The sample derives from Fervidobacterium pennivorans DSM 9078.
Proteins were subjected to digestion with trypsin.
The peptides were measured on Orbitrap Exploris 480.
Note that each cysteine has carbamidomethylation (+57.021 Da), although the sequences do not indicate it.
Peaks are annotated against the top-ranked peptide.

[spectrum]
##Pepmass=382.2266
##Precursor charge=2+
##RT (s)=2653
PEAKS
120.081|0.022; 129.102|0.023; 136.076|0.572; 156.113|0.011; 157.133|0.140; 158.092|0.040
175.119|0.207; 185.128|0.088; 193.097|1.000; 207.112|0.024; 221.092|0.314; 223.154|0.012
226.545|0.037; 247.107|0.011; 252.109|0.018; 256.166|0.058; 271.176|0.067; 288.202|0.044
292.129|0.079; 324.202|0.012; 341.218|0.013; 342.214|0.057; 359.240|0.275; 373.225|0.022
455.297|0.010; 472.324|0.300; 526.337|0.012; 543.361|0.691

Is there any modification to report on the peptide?
No modifications to list.

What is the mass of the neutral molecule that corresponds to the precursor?
The value is 762.439 Da, the product of (m/z − 1.00728) and 2.

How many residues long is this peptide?
It contains 7 residues.

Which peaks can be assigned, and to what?
175.119 is y1, 288.202 is y2, 359.240 is y3, 472.324 is y4, 543.361 is y5, 221.092 is b2, 292.129 is b3, 158.092 is y1-NH3, 271.176 is y2-NH3, 342.214 is y3-NH3, 455.297 is y4-NH3, 526.337 is y5-NH3, 193.097 is a2, 373.225 is p-H2O++, 157.133 is AI-CO internal, 185.128 is AI internal, 256.166 is AIA internal, 136.076 is imm(Y)

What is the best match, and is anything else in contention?
GYAIALR
Posterior probability: 99%

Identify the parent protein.
Fervidolysin (fls, Q93LQ6), residues 551 to 557; number of other genes with the same peptide: 3.

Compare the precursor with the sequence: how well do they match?
That is an error of -0.2 ppm, since the calculated m/z is 382.2267.

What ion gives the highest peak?
Peak at m/z 193.097, assigned a2: the first 2 residues (GY), charge 1+, minus CO.